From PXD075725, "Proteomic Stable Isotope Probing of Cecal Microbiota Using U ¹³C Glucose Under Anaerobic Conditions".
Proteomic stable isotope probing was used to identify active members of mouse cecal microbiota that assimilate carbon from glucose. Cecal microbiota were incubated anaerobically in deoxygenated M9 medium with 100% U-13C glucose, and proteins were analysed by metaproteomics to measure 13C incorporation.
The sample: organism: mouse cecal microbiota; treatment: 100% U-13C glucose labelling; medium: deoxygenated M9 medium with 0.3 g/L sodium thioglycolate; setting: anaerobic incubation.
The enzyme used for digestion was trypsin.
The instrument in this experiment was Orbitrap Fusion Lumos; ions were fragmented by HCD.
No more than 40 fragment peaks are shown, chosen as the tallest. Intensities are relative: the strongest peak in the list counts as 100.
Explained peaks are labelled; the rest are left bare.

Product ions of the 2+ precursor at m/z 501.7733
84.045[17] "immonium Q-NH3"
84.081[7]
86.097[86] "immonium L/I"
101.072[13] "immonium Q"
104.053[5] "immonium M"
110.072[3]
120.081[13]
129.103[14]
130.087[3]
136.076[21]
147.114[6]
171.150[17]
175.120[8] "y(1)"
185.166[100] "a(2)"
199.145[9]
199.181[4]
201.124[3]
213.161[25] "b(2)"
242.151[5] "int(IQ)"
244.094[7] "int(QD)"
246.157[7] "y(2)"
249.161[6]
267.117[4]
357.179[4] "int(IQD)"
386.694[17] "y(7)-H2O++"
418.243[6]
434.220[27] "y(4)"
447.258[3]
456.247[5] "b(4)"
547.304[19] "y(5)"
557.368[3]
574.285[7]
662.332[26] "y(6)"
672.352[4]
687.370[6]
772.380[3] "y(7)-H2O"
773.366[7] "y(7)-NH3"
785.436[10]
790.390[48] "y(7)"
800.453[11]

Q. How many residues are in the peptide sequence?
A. Length: 9 residues.

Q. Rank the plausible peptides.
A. VIQDIGMAR
Match confidence: confident